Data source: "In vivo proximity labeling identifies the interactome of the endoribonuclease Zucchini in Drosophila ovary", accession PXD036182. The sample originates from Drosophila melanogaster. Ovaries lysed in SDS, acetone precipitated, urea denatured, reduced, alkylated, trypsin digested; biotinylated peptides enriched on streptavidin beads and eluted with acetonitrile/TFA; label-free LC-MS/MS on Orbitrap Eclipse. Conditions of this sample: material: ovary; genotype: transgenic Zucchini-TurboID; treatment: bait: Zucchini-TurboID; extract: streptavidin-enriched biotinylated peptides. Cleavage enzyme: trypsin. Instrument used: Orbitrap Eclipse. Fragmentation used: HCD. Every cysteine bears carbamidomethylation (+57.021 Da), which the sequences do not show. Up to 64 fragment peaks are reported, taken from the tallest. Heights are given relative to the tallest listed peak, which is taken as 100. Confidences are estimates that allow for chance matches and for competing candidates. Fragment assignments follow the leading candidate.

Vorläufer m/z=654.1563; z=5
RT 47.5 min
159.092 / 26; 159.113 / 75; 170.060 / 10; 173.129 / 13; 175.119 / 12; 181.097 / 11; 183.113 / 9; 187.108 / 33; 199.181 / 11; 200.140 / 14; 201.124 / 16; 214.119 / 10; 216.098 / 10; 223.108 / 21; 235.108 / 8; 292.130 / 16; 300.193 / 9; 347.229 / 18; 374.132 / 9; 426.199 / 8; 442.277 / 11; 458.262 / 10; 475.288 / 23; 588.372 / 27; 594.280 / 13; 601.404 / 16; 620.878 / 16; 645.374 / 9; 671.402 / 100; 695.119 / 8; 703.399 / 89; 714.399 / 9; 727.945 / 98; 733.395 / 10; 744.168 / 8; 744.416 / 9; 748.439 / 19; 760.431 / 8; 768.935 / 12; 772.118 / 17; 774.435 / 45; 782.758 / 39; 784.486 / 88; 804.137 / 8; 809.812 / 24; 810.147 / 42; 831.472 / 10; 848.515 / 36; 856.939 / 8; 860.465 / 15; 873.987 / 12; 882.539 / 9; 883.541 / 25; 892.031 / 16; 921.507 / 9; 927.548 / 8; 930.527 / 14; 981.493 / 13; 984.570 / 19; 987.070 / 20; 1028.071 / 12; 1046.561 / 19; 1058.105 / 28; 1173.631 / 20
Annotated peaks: 347.23 (y3 +SIK), 475.29 (y4 +Q), 588.37 (y5 +I), 703.40 (y6 +D), 774.44 (y7 +A), 921.51 (y8 +F), 292.13 (b2 +YQ), 760.43 (b12++), 873.99 (b14++ +NI), 930.53 (b15++ +L), 987.07 (b16++ +L), 744.42 (b20+++), 1173.63 (b21++ +D), 782.76 (b21+++), 458.26 (y4-NH3)
Peptide call: YQNIERVFKVNKNILLGGSGDFADIQSIK (confidence 90%)
Molecular formula: C147H236N40O44
Monoisotopic mass: 3265.7459 Da
Bond coverage: 12 of 28
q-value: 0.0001
Organism: Drosophila melanogaster
Order not fixed by the main ion series: Y1-Q2, N3-K12, N13-I14, G17-G20, S27-K29